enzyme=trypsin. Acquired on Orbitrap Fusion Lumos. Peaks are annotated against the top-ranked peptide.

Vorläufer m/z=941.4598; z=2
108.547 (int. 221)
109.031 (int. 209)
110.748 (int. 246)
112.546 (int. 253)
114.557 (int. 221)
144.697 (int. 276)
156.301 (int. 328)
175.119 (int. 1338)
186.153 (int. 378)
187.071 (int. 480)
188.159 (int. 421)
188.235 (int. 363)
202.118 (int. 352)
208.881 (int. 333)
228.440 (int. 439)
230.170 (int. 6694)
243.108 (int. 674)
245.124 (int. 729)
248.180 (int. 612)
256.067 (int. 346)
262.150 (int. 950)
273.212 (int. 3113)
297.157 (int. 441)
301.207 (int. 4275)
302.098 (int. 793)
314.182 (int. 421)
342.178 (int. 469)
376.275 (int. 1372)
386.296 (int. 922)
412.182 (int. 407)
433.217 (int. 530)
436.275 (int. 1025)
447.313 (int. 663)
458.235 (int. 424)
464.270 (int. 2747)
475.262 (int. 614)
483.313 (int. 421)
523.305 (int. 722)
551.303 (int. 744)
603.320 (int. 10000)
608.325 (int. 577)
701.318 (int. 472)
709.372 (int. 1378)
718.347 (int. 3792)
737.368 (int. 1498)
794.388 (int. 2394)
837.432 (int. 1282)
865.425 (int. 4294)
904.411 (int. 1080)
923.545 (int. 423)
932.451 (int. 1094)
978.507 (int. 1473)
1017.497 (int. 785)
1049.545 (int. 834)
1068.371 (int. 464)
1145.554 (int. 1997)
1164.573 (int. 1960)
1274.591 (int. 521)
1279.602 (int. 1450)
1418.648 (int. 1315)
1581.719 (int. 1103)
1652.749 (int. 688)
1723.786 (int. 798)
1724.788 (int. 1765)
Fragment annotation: y6 (603.32); whole tag (230.17); b7 (865.43); b1 (301.21); y7 (718.35); a1 (273.21); b2 (464.27); b6 (794.39); y12 (1145.55); b10 (1164.57); b5 (737.37); b8 (978.51); b11 (1279.60); a5 (709.37); y1 (175.12); y15 (1418.65); a7 (837.43); y16 (1581.72); precursor-H2O++ (932.45); y9 (904.41); a2 (436.28); y2 (262.15); b9 (1049.55); int. ADD (302.10); y10 (1017.50); b3 (551.30); y2-NH3 (245.12); a3 (523.31); int. AGN (243.11); y4 (475.26); b4 (608.33); y13 (1274.59); int. GE (187.07); y7-NH3 (701.32); int. AGNV (342.18); y4-NH3 (458.24)
Putative IDs:
  [TMT6plex]-AYSGEGAIADDAGNVSR - very strong, 99%
Modifications: a TMT 6/10/11-plex tag on the N-terminus
Molecular formula: C75[13C]4H125N22[15N]O30
Mass error: -0.9 ppm
Intensity explained: 82%
Bonds covered: 14 of 16
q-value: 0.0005